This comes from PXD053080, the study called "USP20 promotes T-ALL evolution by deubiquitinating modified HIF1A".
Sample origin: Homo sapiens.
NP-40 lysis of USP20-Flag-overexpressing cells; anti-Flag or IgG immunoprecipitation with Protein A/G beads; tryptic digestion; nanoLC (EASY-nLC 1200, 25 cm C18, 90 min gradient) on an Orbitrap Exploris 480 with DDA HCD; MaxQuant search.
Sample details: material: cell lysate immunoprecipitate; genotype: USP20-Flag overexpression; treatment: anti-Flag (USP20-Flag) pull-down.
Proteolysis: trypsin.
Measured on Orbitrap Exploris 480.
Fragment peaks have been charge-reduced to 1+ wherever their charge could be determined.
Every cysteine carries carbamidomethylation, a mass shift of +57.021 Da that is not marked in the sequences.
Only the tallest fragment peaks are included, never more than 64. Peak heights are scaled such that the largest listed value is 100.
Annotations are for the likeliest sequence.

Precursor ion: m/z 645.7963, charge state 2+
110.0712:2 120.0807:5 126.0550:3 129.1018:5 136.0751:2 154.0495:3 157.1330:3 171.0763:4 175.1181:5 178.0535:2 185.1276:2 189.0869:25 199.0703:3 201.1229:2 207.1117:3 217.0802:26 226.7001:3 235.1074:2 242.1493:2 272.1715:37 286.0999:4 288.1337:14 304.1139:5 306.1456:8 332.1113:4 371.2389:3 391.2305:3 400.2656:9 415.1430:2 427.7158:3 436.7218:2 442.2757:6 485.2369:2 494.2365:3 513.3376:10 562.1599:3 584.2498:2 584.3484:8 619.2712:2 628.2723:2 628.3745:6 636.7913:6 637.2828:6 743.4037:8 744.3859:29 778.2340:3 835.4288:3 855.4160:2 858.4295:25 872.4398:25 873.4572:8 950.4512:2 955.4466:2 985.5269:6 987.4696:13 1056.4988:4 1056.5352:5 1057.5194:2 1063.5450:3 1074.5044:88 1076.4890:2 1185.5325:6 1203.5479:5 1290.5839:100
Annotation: 175.1181: y1+ +R; 272.1715: y2+ +P; 400.2656: y3+ +K; 628.3745: y5+ +DL; 743.4037: y6+ +D; 858.4295: y7+ +D; 987.4696: y8+ +E; 494.2365: y8++; 1074.5044: y9+ +S; 1203.5479: y10+ +E; 217.0802: b2+ +SE; 304.1139: b3+ +S; 778.2340: b7+; 485.2369: y8-H2O++; 1056.4988: y9-H2O+; 1185.5325: y10-H2O+; 199.0703: b2-H2O+; 286.0999: b3-H2O+; 415.1430: b4-H2O+; 189.0869: a2+; 636.7913: precursor-H2O++; 637.2828: precursor-NH3++; 1290.5839: precursor+
Match: SESEDDDLKPR
Match probability: 99%
Modifications: none
Elemental formula: C51H83N15O24
Calculated mass: 1289.5735 Da
From protein: Ubiquitin carboxyl-terminal hydrolase 20 (USP20, Q9Y2K6)
Residues: 132-142
Species: Homo sapiens